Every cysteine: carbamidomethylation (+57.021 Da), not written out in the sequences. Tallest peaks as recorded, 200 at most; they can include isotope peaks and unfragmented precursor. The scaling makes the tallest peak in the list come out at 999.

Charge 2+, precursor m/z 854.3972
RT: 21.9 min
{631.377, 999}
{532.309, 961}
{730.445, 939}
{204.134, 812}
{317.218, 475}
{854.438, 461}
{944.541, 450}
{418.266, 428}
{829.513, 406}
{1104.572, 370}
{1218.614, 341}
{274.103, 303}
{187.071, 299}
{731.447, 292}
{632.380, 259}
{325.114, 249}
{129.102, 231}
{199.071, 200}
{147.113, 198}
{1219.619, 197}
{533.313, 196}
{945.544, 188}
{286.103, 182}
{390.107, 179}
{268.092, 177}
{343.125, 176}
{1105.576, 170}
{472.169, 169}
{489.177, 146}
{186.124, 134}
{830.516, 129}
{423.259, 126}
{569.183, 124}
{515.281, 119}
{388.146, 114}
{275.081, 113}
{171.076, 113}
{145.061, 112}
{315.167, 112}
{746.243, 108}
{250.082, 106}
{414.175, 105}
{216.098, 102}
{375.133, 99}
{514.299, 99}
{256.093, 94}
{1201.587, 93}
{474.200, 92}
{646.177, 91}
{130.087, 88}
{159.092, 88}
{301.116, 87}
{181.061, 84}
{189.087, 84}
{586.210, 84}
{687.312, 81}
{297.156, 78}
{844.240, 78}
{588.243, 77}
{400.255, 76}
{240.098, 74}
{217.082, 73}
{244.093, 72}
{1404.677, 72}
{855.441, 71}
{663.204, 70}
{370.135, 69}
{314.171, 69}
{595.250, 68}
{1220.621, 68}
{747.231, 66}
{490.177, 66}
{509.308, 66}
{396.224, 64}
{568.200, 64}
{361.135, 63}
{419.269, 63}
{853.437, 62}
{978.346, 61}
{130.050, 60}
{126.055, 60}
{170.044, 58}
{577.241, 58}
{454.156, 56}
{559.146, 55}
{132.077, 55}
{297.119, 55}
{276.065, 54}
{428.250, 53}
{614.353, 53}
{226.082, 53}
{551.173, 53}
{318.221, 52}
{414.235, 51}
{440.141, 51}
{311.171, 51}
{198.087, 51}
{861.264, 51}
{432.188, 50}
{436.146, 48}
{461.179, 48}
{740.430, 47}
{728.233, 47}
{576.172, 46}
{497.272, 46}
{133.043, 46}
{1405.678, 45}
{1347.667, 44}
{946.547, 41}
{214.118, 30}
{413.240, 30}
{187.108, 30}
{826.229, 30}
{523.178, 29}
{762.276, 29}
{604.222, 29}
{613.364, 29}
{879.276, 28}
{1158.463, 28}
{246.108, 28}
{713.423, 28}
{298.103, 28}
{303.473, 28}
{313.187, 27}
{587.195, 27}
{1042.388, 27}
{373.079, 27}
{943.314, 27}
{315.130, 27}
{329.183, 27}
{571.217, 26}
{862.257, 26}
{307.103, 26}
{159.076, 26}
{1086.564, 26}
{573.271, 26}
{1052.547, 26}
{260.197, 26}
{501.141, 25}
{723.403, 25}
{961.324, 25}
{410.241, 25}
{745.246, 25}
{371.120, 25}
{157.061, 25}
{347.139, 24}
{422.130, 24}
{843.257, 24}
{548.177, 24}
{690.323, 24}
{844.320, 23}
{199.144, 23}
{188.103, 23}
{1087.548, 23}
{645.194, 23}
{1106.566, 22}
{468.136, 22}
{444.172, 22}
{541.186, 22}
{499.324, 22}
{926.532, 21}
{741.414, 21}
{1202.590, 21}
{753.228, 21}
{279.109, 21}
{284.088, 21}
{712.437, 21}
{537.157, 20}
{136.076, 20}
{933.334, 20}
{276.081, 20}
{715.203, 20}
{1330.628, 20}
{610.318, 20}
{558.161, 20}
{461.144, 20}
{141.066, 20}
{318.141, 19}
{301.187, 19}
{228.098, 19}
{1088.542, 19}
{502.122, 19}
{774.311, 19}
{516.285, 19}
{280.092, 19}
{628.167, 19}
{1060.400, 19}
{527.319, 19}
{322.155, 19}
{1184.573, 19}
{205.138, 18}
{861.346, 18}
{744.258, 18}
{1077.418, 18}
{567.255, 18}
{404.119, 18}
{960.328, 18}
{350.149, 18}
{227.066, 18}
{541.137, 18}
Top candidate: Q(+0.98)SSGENCDVVVNTLGK - near certain, 99%
Molecular formula: C68H114N20O29S; Calculated monoisotopic mass: 1706.7781 Da; Explained intensity: 74%; Backbone bonds with an ion: 14 of 15; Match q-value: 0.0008; Protein: Polymeric immunoglobulin receptor (PIGR, P01833); Protein positions: 273-288; Taxon: Homo sapiens; Order taken from the database: Q1-S2
What each peak is: 129.10 is y_1-H2O, 130.09 is y_1-NH3, 133.04 is immonium C(cam), 145.06 is internal SG, 147.11 is y_1, 159.08 is internal GE-CO, 186.12 is y_2-H2O, 187.07 is internal GE, 187.11 is y_2-NH3, 188.10 is internal NT-CO, 189.09 is a_2, 198.09 is internal NT-H2O, 199.07 is b_2-H2O, 199.14 is internal VV, 204.13 is y_2, 205.14 is y_2 isotope, 214.12 is internal VN, 216.10 is internal NT, 217.08 is b_2, 226.08 is internal EN-H2O, 244.09 is internal EN, 256.09 is internal SGE-H2O, 274.10 is internal SGE, 275.08 is internal NC, 276.07 is internal CD, 276.08 is internal NC isotope, 286.10 is b_3-H2O, 297.16 is internal VNT-H2O, 301.12 is internal GEN, 311.17 is internal NTL-H2O, 313.19 is internal VVN, 314.17 is internal DVV, 315.17 is internal VNT, 317.22 is y_3, 318.22 is y_3 isotope, 329.18 is internal NTL, 343.13 is b_4-H2O, 361.14 is b_4, 375.13 is internal CDV, 388.15 is internal SGEN, 390.11 is internal NCD, 400.26 is y_4-H2O, 413.24 is internal DVVV, 414.24 is internal VVNT, 418.27 is y_4, 419.27 is y_4 isotope, 428.25 is internal VNTL, 461.14 is internal GENC, 472.17 is b_5-H2O, 474.20 is internal CDVV, 489.18 is internal NCDV, 490.18 is internal NCDV isotope, 514.30 is y_5-H2O, 515.28 is y_5-NH3, 516.29 is y_5-NH3 isotope, 532.31 is y_5, 533.31 is y_5 isotope, 586.21 is b_6-H2O, 587.20 is b_6-NH3, 604.22 is b_6, 613.36 is y_6-H2O, 614.35 is y_6-NH3, 631.38 is y_6, 632.38 is y_6 isotope, 712.44 is y_7-H2O, 713.42 is y_7-NH3, 730.45 is y_7, 731.45 is y_7 isotope, 746.24 is b_7-H2O, 747.23 is b_7-NH3, 829.51 is y_8, 830.52 is y_8 isotope, 861.26 is b_8-H2O, 862.26 is b_8-NH3, 879.28 is b_8, 926.53 is y_9-H2O, 944.54 is y_9, 945.54 is y_9 isotope, 946.55 is y_9 2nd isotope, 960.33 is b_9-H2O, 961.32 is b_9-NH3, 978.35 is b_9, 1077.42 is b_10, 1086.56 is y_10-H2O, 1087.55 is y_10-NH3, 1088.54 is y_10-NH3 isotope, 1104.57 is y_10, 1105.58 is y_10 isotope, 1158.46 is b_11-H2O, 1201.59 is y_11-NH3, 1202.59 is y_11-NH3 isotope, 1218.61 is y_11, 1219.62 is y_11 isotope, 1220.62 is y_11 2nd isotope, 1330.63 is y_12-NH3, 1347.67 is y_12, 1404.68 is y_13, 1405.68 is y_13 isotope

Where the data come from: Taxonomy: Homo sapiens. Experimental condition: material: sputum. The peptides come from proteins digested with trypsin. MS instrument: Q Exactive HF.